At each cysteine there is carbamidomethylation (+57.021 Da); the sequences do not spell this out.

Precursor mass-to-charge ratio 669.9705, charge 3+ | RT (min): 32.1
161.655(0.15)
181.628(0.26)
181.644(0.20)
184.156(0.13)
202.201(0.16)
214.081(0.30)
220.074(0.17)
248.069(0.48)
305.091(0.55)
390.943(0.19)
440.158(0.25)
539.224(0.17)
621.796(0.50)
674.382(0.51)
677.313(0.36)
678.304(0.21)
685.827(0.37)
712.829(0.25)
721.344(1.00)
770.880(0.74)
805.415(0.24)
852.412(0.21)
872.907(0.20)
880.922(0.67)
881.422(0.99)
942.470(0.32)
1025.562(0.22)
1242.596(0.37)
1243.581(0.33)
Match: SCGYVAQADNHMAELSVR [firm, 99%]
Modifications: only the fixed ones
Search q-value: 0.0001
Annotation:
220.07	a2
248.07	b2
305.09	b3
621.80	y11²⁺
674.38	y6
677.31	y12-NH3²⁺
685.83	y12²⁺
712.83	y13-NH3²⁺
721.34	y13²⁺
770.88	y14²⁺
805.42	y7
852.41	y15²⁺
880.92	y16²⁺
881.42	y16²⁺ isotope
1242.60	y11

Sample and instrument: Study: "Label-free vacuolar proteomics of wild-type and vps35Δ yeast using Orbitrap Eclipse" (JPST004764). organism=Saccharomyces cerevisiae. The study asks which proteins, especially retromer cargoes, accumulate in the vacuole when the retromer subunit Vps35 is missing. Vacuoles were isolated from wild-type and vps35 deletion budding yeast grown to stationary phase and compared by label-free proteomics. Experimental condition: strain: BY4741; material: isolated vacuoles; genotype: vps35 deletion; time: stationary phase. Proteolysis was carried out with trypsin. MS instrument: Orbitrap Eclipse | fragmentation: HCD.